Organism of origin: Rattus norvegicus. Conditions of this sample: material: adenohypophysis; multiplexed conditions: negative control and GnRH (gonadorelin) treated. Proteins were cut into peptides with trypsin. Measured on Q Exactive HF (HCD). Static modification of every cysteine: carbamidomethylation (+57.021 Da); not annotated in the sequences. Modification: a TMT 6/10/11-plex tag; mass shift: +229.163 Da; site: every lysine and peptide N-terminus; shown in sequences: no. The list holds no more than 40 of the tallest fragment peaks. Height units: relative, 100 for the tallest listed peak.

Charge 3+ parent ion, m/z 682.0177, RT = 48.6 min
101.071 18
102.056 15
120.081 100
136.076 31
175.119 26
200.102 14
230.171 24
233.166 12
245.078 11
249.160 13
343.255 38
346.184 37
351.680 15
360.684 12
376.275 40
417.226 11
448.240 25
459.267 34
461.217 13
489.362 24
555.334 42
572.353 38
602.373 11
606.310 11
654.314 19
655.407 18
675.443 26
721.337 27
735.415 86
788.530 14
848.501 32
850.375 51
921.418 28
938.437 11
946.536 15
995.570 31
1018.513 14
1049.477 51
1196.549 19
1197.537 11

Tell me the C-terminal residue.
R, arginine.

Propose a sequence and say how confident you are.
W(diox)GTDEAQFIYILGNR - probable

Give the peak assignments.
{"101.071": "Imm-Q", "102.056": "Imm-E", "120.081": "Imm-F", "136.076": "Imm-Y", "175.119": "y(1)", "200.102": "int AQ", "230.171": "cleaved tag", "245.078": "int DE", "346.184": "y(3)", "448.240": "b(1)", "459.267": "y(4)", "572.353": "y(5)", "606.310": "b(3)", "721.337": "b(4)", "735.415": "y(6)", "848.501": "y(7)", "850.375": "b(5)", "921.418": "b(6)", "995.570": "y(8)", "1049.477": "b(7)", "1196.549": "b(8)"}